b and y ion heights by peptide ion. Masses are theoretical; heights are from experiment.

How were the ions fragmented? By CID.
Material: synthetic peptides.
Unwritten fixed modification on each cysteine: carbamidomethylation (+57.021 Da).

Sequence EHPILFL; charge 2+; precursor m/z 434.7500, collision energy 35
132.102 = 18 <y1> / 267.109 = 5 <b2> / 279.170 = 49 <y2> / 364.162 = 2 <b3> /
369.203 = 23 <b6 2+> / 370.229 = 2 <y6 2+> / 392.254 = 8 <y3> / 477.246 = 6 <b4> /
590.330 = 48 <b5> / 602.391 = 5 <y5> / 737.398 = 100 <b6>

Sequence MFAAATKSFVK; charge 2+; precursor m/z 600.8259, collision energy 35
246.181 = 4 <y2> / 279.116 = 32 <b2> / 350.153 = 48 <b3> / 361.189 = 5 <b7 2+> /
390.734 = 4 <y7 2+> / 393.250 = 13 <y3> / 421.190 = 11 <b4> / 426.253 = 8 <y8 2+> /
461.771 = 88 <y9 2+> / 478.239 = 2 <b9 2+> / 480.282 = 26 <y4> / 492.228 = 10 <b5> /
535.306 = 46 <y10 2+> / 593.275 = 6 <b6> / 608.377 = 11 <y5> / 709.424 = 57 <y6> /
721.370 = 4 <b7> / 780.461 = 75 <y7> / 808.402 = 5 <b8> / 851.499 = 62 <y8> /
922.536 = 100 <y9> / 955.471 = 10 <b9> / 1054.539 = 28 <b10> / 1069.604 = 10 <y10>

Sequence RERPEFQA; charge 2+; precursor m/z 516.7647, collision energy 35
218.114 = 4 <y2> / 270.156 = 7 <b4 2+> / 286.151 = 26 <b2> / 334.677 = 82 <b5 2+> /
365.182 = 11 <y3> / 374.193 = 7 <y6 2+> / 408.212 = 25 <b6 2+> / 438.714 = 1 <y7 2+> /
442.252 = 37 <b3> / 472.241 = 100 <b7 2+> / 494.225 = 9 <y4> / 591.277 = 30 <y5> /
668.347 = 4 <b5> / 747.378 = 30 <y6> / 815.416 = 3 <b6> / 876.421 = 9 <y7>

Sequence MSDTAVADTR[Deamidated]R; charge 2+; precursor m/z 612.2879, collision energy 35
175.119 = 4 <y1> / 219.080 = 5 <b2> / 310.162 = 2 <y5 2+> / 332.204 = 4 <y2> /
334.107 = 17 <b3> / 395.214 = 3 <y7 2+> / 433.252 = 39 <y3> / 435.154 = 22 <b4> /
445.738 = 1 <y8 2+> / 503.252 = 5 <y9 2+> / 506.192 = 44 <b5> / 525.232 = 1 <b10 2+> /
546.768 = 10 <y10 2+> / 548.279 = 58 <y4> / 605.260 = 40 <b6> / 619.316 = 64 <y5> /
676.297 = 12 <b7> / 718.384 = 100 <y6> / 789.421 = 45 <y7> / 791.324 = 19 <b8> /
890.469 = 20 <y8> / 892.372 = 6 <b9> / 1005.496 = 15 <y9> / 1049.457 = 6 <b10> /
1092.528 = 4 <y10>

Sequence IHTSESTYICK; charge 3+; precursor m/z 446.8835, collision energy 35
292.149 = 43 <y4 2+> / 342.673 = 29 <y5 2+> / 378.680 = 43 <b7 2+> / 386.189 = 29 <y6 2+> /
420.228 = 100 <y3> / 460.211 = 43 <b8 2+> / 568.273 = 14 <b5> / 583.291 = 86 <y4> /
756.352 = 29 <b7>

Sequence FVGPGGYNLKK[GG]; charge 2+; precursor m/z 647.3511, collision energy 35
247.144 = 2 <b2> / 261.156 = 11 <y1> / 304.166 = 3 <b3> / 389.251 = 10 <y2> /
390.224 = 3 <y5 2+> / 401.218 = 2 <b4> / 418.735 = 1 <y6 2+> / 447.246 = 1 <y7 2+> /
458.240 = 3 <b5> / 495.772 = 22 <y8 2+> / 502.335 = 3 <y3> / 515.261 = 9 <b6> /
517.277 = 1 <b10 2+> / 524.283 = 100 <y9 2+> / 573.817 = 7 <y10 2+> / 616.378 = 13 <y4> /
678.325 = 3 <b7> / 779.441 = 5 <y5> / 792.367 = 2 <b8> / 836.462 = 6 <y6> /
893.484 = 4 <y7> / 905.452 = 4 <b9> / 990.537 = 5 <y8> / 1033.547 = 5 <b10> /
1047.558 = 14 <y9> / 1146.627 = 4 <y10>

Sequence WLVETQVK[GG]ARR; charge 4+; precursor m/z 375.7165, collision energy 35
175.119 = 24 <y1> / 201.632 = 6 <y3 2+> / 248.493 = 12 <y5 3+> / 291.179 = 12 <y6 3+> /
300.171 = 35 <b2> / 322.701 = 71 <y4 2+> / 324.861 = 59 <y7 3+> / 399.239 = 18 <b3> /
400.898 = 100 <y9 3+> / 402.257 = 6 <y3> / 436.265 = 94 <y6 2+> / 438.593 = 41 <y10 3+> /
486.789 = 53 <y7 2+> / 528.282 = 35 <b4> / 551.310 = 24 <y8 2+> / 629.329 = 12 <b5> /
757.388 = 6 <b6>

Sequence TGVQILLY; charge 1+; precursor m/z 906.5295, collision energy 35
386.203 = 4 <b4> / 499.287 = 15 <b5> / 612.372 = 44 <b6> / 649.392 = 3 <y5> /
725.456 = 100 <b7>

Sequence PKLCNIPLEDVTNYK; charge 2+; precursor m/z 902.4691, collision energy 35
310.176 = 4 <y2> / 339.239 = 4 <b3> / 412.228 = 2 <b7 2+> / 424.219 = 4 <y3> /
468.770 = 3 <b8 2+> / 491.248 = 1 <y8 2+> / 499.270 = 5 <b4> / 525.267 = 6 <y4> /
539.774 = 2 <y9 2+> / 596.316 = 6 <y10 2+> / 613.313 = 5 <b5> / 624.335 = 11 <y5> /
640.339 = 3 <b11 2+> / 690.863 = 1 <b12 2+> / 726.397 = 61 <b6> / 733.353 = 3 <y12 2+> /
739.362 = 12 <y6> / 747.885 = 4 <b13 2+> / 789.895 = 4 <y13 2+> / 823.449 = 4 <b7> /
829.416 = 14 <b14 2+> / 853.943 = 15 <y14 2+> / 868.405 = 23 <y7> / 936.534 = 5 <b8> /
981.489 = 3 <y8> / 1065.576 = 12 <b9> / 1078.542 = 100 <y9> / 1180.603 = 12 <b10> /
1191.626 = 9 <y10> / 1279.672 = 12 <b11> / 1305.668 = 8 <y11> / 1380.719 = 5 <b12> /
1465.699 = 13 <y12> / 1494.762 = 4 <b13> / 1578.783 = 14 <y13> / 1657.825 = 2 <b14>

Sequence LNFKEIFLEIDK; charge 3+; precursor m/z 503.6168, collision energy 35
147.113 = 3 <y1> / 228.134 = 12 <b2> / 252.152 = 1 <b4 2+> / 262.140 = 5 <y2> /
309.179 = 13 <y5 2+> / 316.674 = 3 <b5 2+> / 373.216 = 11 <b6 2+> / 375.224 = 29 <y3> /
382.713 = 28 <y6 2+> / 439.255 = 7 <y7 2+> / 446.750 = 34 <b7 2+> / 503.298 = 2 <b4> /
504.266 = 2 <y4> / 567.813 = 12 <b9 2+> / 617.350 = 48 <y5> / 624.355 = 5 <b10 2+> /
632.340 = 19 <b5> / 641.358 = 100 <y10 2+> / 681.869 = 8 <b11 2+> / 698.380 = 37 <y11 2+> /
745.424 = 25 <b6> / 764.419 = 23 <y6> / 877.503 = 5 <y7> / 892.493 = 15 <b7> /
1005.577 = 2 <b8> / 1006.546 = 2 <y8>

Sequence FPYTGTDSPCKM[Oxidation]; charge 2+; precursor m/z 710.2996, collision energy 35
245.128 = 12 <b2> / 294.148 = 15 <y2> / 408.192 = 17 <b3> / 454.179 = 10 <y3> /
506.707 = 2 <y9 2+> / 509.239 = 19 <b4> / 551.232 = 69 <y4> / 566.261 = 6 <b5> /
588.239 = 31 <y10 2+> / 627.777 = 33 <b11 2+> / 636.765 = 77 <y11 2+> / 638.264 = 100 <y5> /
667.309 = 8 <b6> / 753.291 = 21 <y6> / 782.336 = 88 <b7> / 854.338 = 19 <y7> /
869.368 = 29 <b8> / 911.360 = 73 <y8> / 966.420 = 4 <b9> / 1012.407 = 73 <y9> /
1126.451 = 40 <b10> / 1175.471 = 50 <y10> / 1254.546 = 46 <b11> / 1272.524 = 6 <y11>